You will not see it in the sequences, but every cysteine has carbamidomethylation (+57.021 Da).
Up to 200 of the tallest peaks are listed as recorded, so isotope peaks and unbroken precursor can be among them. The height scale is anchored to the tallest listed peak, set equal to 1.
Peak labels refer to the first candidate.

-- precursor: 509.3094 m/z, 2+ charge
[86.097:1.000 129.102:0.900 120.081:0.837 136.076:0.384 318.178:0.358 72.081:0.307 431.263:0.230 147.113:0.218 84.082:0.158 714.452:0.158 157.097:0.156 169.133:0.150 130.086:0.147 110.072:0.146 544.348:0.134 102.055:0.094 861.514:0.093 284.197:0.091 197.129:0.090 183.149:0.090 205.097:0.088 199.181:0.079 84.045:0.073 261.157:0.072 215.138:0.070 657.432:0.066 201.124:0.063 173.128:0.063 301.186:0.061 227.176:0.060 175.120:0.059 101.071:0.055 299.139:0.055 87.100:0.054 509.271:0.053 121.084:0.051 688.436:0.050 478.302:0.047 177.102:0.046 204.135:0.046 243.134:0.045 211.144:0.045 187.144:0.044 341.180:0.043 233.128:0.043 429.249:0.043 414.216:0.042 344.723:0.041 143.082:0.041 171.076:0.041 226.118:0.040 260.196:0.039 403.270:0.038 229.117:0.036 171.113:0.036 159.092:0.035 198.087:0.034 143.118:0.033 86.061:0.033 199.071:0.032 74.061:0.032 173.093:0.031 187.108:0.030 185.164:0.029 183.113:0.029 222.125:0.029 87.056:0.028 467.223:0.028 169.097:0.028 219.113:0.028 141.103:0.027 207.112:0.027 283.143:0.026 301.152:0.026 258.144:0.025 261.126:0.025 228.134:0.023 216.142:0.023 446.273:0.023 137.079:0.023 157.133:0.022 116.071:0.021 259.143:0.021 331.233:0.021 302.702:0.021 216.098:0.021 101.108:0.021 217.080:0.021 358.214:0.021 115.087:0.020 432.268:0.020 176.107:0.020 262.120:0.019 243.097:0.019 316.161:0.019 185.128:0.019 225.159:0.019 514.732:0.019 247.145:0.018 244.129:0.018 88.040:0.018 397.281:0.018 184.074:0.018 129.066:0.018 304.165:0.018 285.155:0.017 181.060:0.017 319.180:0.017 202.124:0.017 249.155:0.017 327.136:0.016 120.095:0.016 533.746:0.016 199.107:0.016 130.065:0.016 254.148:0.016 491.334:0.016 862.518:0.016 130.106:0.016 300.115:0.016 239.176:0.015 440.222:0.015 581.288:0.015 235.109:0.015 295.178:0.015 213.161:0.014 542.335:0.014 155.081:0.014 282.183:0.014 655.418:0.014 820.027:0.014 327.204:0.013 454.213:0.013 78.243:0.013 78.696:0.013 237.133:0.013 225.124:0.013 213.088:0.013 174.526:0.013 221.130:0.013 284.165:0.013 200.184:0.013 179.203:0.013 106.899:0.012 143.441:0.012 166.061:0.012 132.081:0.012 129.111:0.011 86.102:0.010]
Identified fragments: 147.113 (y1); 261.157 (y2); 318.178 (y3); 431.263 (y4); 544.348 (y5); 657.432 (y6); 714.452 (y7); 861.514 (y8); 157.097 (b2); 304.165 (b3); 130.086 (y1-NH3); 244.129 (y2-NH3); 301.152 (y3-NH3); 129.102 (a2); 143.118 (int(GL-CO)); 171.113 (int(GL)); 177.102 (int(FG-CO)); 199.181 (int(LL-CO)); 205.097 (int(FG)); 227.176 (int(LL)); 247.145 (int(VF)); 284.197 (int(GLL)); 285.155 (int(IGN)); 397.281 (int(GLLI)); 72.081 (Imm-V); 84.082 (Imm-K-NH3); 86.097 (Imm-L/I); 87.056 (Imm-N); 101.108 (Imm-K); 120.081 (Imm-F); 87.100 (Imm-L/I isotope); 121.084 (Imm-F isotope); 200.184 (int(LL-CO) isotope); 319.180 (y3 isotope); 432.268 (y4 isotope); 862.518 (y8 isotope)
Shortlist: {"GVFGLLIGNK": 0.99}
Calculated mass: 1016.6019 Da | Precursor mass error: +2.3 ppm | Share of listed intensity explained: 60% | Backbone bonds with an ion: 8 of 9 | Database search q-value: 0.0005 | Source protein: MPN domain-containing protein (CELE_F25H2.4, Q93568) | Neutral mass: 1016.604 Da | Order not fixed by the main ion series: G1-V2

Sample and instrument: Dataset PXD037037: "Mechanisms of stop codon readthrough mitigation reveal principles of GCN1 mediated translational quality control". Organisms in this study: Caenorhabditis elegans and Homo sapiens. The digest was prepared with trypsin. Acquisition: HCD on Q Exactive HF.